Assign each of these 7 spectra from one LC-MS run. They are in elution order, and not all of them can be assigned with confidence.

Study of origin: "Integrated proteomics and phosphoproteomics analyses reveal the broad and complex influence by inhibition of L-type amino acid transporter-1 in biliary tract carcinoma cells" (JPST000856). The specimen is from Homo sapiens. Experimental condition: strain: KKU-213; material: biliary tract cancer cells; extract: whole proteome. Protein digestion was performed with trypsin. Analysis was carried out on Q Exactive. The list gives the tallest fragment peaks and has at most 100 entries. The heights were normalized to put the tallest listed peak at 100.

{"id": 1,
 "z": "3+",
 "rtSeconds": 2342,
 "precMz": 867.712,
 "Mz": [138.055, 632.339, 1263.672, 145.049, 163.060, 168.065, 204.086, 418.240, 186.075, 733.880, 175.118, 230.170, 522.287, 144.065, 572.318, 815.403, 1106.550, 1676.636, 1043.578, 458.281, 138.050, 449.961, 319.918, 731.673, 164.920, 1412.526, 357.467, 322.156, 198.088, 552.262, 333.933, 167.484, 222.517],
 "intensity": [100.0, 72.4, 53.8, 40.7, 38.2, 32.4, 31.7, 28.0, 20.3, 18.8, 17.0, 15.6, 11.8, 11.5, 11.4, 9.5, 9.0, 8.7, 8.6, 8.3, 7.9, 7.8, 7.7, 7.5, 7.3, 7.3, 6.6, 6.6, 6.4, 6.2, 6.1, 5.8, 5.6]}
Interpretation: unknown

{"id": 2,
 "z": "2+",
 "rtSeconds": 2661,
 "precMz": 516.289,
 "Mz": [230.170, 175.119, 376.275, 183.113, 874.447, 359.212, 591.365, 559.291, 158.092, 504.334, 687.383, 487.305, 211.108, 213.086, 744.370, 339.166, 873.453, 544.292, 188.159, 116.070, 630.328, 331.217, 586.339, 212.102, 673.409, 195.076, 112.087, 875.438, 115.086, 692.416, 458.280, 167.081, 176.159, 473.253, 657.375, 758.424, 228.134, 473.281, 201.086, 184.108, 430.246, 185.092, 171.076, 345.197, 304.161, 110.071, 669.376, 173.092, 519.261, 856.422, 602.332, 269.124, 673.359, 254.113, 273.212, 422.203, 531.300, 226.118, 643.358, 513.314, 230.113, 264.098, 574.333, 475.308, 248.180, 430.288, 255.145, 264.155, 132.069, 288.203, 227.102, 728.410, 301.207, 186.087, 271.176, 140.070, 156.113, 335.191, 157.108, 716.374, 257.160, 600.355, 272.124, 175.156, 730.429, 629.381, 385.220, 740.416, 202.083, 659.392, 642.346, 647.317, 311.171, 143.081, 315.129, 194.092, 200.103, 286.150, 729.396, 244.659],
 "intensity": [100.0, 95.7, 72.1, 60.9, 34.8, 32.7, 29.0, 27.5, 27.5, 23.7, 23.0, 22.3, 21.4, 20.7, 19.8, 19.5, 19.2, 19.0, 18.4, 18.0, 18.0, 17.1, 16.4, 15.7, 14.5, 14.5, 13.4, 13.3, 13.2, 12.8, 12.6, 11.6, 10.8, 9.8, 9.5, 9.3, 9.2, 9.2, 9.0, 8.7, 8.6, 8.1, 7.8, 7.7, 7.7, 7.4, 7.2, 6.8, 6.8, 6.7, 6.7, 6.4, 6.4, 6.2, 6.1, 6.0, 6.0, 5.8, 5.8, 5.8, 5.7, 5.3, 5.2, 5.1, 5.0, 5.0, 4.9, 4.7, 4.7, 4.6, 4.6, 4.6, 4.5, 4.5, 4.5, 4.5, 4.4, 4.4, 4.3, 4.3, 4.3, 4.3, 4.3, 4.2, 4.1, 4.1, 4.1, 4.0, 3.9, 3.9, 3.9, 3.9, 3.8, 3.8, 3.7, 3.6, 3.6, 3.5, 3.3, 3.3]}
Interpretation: [TMT6plex]-EAEANLR
Reliability: 85%
Competing matches: none in contention
Modified residues: a TMT 6/10/11-plex tag on the N-terminus
Bonds covered: 6 of 6
Annotation: 112.087 -> immonium R-17, 157.108 -> y1-18, 158.092 -> y1-17, 175.119 -> y1, 230.170 -> cleaved tag, 254.113 -> int. AEA-18, 271.176 -> y2-17, 272.124 -> int. AEA, 288.203 -> y2, 315.129 -> int. EAN, 331.217 -> a1, 359.212 -> b1, 385.220 -> y3-17, 430.246 -> b2, 473.281 -> y4, 531.300 -> a3, 559.291 -> b3, 602.332 -> a4, 630.328 -> b4, 673.359 -> y6, 716.374 -> a5, 744.370 -> b5

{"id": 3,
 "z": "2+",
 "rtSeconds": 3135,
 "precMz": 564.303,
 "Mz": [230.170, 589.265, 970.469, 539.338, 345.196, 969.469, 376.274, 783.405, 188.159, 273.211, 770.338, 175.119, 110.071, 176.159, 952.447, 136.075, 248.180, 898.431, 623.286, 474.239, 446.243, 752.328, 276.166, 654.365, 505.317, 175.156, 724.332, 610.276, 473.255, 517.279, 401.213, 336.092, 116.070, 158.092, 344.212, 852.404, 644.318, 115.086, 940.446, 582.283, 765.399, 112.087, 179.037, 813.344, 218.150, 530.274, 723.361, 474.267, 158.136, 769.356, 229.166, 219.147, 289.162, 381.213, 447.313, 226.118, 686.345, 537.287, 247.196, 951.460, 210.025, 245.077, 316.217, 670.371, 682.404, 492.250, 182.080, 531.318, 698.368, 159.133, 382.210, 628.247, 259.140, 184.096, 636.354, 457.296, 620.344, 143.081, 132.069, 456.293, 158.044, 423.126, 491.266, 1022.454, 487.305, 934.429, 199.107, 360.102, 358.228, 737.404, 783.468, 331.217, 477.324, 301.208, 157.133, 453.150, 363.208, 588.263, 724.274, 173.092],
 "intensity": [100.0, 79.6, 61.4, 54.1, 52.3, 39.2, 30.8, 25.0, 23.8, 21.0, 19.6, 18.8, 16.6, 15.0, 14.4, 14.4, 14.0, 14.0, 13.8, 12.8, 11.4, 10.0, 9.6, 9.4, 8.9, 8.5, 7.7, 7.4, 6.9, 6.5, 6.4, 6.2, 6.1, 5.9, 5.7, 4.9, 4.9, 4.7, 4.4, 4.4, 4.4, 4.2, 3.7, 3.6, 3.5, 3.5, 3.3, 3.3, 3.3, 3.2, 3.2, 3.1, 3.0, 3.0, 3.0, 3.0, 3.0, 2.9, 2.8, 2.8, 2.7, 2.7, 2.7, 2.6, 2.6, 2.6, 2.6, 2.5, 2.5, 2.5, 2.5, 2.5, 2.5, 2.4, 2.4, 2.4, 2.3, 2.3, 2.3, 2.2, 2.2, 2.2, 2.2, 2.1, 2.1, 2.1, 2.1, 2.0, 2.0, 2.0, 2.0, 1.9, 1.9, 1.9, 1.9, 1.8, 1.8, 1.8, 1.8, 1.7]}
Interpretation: unassigned

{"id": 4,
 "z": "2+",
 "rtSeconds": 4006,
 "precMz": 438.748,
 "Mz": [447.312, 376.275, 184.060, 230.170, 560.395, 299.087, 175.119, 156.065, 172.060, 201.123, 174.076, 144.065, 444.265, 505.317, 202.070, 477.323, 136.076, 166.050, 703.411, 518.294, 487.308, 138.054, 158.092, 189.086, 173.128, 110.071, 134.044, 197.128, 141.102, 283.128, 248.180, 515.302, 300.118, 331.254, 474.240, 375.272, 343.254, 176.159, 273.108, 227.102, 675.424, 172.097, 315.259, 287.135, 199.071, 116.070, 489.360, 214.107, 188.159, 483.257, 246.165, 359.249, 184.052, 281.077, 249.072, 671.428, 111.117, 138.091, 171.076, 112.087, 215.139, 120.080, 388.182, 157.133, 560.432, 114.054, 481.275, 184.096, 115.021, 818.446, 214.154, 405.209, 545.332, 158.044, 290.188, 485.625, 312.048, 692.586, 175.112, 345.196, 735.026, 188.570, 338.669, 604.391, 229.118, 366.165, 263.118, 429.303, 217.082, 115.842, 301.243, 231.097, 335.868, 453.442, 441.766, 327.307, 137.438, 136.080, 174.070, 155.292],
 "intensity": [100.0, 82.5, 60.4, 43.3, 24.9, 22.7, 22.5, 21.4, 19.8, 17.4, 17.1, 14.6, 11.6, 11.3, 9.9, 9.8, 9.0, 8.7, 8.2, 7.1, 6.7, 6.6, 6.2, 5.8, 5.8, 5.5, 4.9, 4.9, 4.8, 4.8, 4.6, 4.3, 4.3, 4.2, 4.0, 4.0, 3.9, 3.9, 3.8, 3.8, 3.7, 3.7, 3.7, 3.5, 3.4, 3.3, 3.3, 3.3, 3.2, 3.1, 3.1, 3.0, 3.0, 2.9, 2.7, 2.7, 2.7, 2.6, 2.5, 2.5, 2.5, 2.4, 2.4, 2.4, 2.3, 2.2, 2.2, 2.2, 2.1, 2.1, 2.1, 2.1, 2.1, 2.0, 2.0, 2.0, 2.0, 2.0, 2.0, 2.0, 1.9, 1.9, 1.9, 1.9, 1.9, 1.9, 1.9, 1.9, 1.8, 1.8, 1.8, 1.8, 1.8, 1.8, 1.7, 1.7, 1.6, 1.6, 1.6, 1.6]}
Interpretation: unassigned

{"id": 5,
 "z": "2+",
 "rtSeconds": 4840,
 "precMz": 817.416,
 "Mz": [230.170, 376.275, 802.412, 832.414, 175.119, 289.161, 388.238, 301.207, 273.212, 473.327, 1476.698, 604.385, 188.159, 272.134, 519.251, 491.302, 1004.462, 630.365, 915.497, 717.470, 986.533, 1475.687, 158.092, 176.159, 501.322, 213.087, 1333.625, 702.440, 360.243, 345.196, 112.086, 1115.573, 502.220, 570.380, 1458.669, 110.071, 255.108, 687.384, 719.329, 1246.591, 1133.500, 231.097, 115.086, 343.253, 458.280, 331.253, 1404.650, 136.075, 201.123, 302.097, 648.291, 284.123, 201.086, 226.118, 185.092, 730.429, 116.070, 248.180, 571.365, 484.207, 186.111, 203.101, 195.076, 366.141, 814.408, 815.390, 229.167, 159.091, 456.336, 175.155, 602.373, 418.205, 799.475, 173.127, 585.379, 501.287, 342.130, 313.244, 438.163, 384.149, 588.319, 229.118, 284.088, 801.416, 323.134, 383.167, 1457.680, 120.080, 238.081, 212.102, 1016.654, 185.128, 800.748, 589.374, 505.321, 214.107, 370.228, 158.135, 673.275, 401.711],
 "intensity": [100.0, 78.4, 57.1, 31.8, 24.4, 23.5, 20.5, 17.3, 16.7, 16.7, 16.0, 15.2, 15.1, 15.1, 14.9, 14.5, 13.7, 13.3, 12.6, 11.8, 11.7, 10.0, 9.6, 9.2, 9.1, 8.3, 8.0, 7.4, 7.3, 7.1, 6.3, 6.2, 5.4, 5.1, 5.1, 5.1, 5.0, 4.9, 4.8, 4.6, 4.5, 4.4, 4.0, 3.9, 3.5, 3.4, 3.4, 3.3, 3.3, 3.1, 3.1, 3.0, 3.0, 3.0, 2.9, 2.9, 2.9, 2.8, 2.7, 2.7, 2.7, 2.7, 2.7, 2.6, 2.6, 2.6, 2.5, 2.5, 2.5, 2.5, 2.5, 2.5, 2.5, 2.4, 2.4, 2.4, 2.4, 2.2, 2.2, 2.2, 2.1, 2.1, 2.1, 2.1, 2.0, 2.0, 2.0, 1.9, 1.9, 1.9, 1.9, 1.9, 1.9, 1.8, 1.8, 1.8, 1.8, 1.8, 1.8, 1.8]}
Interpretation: no peptide assigned

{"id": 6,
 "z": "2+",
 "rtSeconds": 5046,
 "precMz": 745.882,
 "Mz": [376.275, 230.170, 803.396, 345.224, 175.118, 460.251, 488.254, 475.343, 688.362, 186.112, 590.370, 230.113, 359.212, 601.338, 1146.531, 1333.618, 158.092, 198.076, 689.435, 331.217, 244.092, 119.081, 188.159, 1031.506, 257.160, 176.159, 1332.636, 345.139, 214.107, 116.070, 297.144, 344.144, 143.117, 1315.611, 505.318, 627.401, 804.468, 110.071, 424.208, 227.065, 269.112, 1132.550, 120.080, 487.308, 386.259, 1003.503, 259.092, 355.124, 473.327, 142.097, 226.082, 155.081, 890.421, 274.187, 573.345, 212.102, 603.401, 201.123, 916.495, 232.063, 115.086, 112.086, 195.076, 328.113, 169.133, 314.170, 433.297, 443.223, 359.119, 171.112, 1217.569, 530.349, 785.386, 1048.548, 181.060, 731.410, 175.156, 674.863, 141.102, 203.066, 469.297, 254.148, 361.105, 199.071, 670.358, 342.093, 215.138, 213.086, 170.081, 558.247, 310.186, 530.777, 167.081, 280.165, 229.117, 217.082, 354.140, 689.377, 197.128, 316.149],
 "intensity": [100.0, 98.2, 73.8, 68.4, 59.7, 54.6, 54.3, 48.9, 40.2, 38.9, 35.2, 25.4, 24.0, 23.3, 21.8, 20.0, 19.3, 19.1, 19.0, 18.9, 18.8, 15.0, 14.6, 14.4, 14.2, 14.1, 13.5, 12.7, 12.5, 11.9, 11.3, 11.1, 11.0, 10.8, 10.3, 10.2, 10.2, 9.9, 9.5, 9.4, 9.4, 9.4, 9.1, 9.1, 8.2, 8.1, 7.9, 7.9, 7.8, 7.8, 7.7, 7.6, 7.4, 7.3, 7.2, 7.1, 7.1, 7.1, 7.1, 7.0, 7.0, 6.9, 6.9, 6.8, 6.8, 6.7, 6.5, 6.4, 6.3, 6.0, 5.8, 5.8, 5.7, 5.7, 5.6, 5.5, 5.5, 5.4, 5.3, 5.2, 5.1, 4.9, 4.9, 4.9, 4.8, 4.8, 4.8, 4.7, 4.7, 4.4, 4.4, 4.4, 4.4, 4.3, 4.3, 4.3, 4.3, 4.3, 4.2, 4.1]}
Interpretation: [TMT6plex]-EESIS[Phospho]LM[Oxidation]K[TMT6plex]
Reliability: 30%
Competing matches: none in contention
Annotation: 230.170 -> cleaved tag, 331.217 -> a1, 359.212 -> b1, 376.275 -> y1, 488.254 -> b2, 670.358 -> b4-18, 688.362 -> b4, 785.386 -> y4-18, 803.396 -> y4, 1003.503 -> y6, 1132.550 -> y7

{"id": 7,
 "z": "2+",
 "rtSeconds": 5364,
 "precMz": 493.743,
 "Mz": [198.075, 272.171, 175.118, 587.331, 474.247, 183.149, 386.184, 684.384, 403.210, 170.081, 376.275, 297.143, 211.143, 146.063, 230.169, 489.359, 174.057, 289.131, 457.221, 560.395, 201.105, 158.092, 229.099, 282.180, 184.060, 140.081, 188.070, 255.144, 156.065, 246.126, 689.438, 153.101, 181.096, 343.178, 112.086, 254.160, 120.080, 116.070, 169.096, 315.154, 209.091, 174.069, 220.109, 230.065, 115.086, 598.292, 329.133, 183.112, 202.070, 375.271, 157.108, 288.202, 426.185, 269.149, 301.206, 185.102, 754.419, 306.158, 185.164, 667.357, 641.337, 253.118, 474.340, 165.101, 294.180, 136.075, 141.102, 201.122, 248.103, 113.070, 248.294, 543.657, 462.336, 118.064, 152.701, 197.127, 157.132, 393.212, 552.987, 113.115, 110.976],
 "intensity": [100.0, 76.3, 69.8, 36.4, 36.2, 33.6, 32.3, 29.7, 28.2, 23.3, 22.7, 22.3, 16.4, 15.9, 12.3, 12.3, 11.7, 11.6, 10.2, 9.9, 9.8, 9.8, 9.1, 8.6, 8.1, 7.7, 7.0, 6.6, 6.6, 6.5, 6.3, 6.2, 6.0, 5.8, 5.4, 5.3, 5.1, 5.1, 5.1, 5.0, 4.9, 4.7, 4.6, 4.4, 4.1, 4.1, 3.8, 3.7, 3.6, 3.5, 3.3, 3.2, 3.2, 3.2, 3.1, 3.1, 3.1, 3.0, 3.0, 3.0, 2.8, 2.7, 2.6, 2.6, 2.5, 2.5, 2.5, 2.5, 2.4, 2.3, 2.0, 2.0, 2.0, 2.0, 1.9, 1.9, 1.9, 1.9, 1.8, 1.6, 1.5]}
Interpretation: [Acetyl]-MEPLAPMR
Reliability: 98%
Competing matches: none in contention
Modified residues: acetylation on the N-terminus
Bonds covered: 7 of 7
Annotation: 112.086 -> immonium R-17, 146.063 -> a1, 157.108 -> y1-18, 158.092 -> y1-17, 174.057 -> b1, 175.118 -> y1, 282.180 -> int. PLA, 289.131 -> y2-17, 306.158 -> y2, 386.184 -> y3-17, 403.210 -> y3, 457.221 -> y4-17, 474.247 -> y4, 587.331 -> y5, 667.357 -> y6-17, 684.384 -> y6